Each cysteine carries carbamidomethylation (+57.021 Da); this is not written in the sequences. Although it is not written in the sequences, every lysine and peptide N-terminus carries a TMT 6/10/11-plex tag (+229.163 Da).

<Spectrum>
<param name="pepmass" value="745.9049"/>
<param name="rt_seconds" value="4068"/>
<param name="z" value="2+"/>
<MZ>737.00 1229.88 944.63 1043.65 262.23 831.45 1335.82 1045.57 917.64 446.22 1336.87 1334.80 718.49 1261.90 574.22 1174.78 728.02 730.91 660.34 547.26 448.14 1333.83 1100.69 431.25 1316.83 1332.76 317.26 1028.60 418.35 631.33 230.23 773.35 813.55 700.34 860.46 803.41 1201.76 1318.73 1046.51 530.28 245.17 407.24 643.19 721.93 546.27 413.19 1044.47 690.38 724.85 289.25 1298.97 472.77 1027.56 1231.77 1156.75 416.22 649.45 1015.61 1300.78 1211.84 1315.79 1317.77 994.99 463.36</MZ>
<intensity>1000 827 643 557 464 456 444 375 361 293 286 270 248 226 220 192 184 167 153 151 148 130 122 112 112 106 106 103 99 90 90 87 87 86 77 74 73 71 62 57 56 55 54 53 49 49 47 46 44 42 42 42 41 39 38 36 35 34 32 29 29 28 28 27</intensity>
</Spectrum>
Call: SEQGSILVGESR [secure]
Modified residues: only the fixed ones
Elemental formula: C59[13C]4H108N17[15N]O23
Mass error: +0.9 ppm
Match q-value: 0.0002
Order not fixed by the main ion series: none
Ion assignments: [(245.17, "y(2)-NH3"), (262.23, "y(2)"), (289.25, "a(1)"), (317.26, "b(1)"), (418.35, "a(2)"), (446.22, "b(2)"), (448.14, "y(4)"), (530.28, "y(5)-NH3"), (546.27, "a(3)"), (547.26, "y(5)"), (574.22, "b(3)"), (631.33, "b(4)"), (660.34, "y(6)"), (690.38, "a(5)"), (700.34, "b(5)-H2O"), (718.49, "b(5)"), (737.00, "parent-H2O++"), (773.35, "y(7)"), (803.41, "a(6)"), (813.55, "b(6)-H2O"), (831.45, "b(6)"), (860.46, "y(8)"), (917.64, "y(9)"), (944.63, "b(7)"), (1015.61, "a(8)"), (1027.56, "y(10)-H2O"), (1028.60, "y(10)-NH3"), (1043.65, "b(8)"), (1044.47, "b(8) M+1"), (1045.57, "y(10)"), (1046.51, "y(10) M+1"), (1100.69, "b(9)"), (1156.75, "y(11)-H2O"), (1174.78, "y(11)"), (1201.76, "a(10)"), (1211.84, "b(10)-H2O"), (1229.88, "b(10)"), (1316.83, "b(11)"), (1317.77, "b(11) M+1")]

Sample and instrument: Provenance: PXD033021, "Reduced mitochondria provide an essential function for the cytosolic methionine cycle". Species of origin: Paratrimastix pyriformis. Sample details: material: cells; tmt channels: differential centrifugation subcellular fractions (LOPIT). enzyme=trypsin. Spectra were acquired by CID fragmentation; the instrument was Orbitrap Fusion. Low-resolution MS/MS; allow 0.5 m/z on fragment masses.